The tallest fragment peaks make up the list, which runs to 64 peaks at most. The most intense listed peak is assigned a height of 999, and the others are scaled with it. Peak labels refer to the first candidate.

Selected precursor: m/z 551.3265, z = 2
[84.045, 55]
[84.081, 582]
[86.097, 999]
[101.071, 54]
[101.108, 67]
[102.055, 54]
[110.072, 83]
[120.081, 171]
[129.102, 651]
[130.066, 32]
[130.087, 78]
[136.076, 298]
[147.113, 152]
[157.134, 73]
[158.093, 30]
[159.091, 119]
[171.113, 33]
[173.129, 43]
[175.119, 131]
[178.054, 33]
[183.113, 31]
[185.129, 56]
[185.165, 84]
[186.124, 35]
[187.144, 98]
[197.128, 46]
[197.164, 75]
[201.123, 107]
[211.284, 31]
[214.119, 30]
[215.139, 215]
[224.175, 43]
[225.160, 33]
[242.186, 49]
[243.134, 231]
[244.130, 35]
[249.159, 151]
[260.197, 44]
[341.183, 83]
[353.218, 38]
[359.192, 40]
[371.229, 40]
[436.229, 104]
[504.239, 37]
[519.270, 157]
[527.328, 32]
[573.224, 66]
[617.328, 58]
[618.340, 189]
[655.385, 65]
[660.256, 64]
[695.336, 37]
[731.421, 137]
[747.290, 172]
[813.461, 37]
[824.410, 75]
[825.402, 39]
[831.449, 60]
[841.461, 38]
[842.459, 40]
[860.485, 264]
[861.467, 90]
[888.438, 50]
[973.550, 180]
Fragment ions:
| m/z | ion |
|---|---|
| 175.119 | y1 |
| 519.270 | y5 |
| 618.340 | y6 |
| 731.421 | y7 |
| 973.550 | y9 |
| 242.186 | b2 |
| 371.229 | b3 |
| 158.093 | y1-NH3 |
| 842.459 | y8-H2O |
| 224.175 | b2-H2O |
| 225.160 | b2-NH3 |
| 353.218 | b3-H2O |
| 101.108 | a1 |
| 214.119 | internal-GVG |
| 84.045 | Imm-E-H2O |
| 84.081 | Imm-K-NH3 |
| 86.097 | Imm-L/I |
| 102.055 | Imm-E |
Match: KLEIVGVGMR
Est. probability: 99%
Precursor mass error: +0.8 ppm
Share of listed intensity explained: 39%
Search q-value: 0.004
Observed mass: 1100.638 Da
Order not fixed by the main ion series: G6-M9

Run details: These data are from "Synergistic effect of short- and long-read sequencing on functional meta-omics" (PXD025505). The sample: organism: human gut metagenome; material: feces; clinical group: healthy; extract: protein fraction from sequential DNA/RNA/protein extraction, in-gel tryptic digest. Protease used: trypsin. Mass spectrometer used: Q Exactive HF.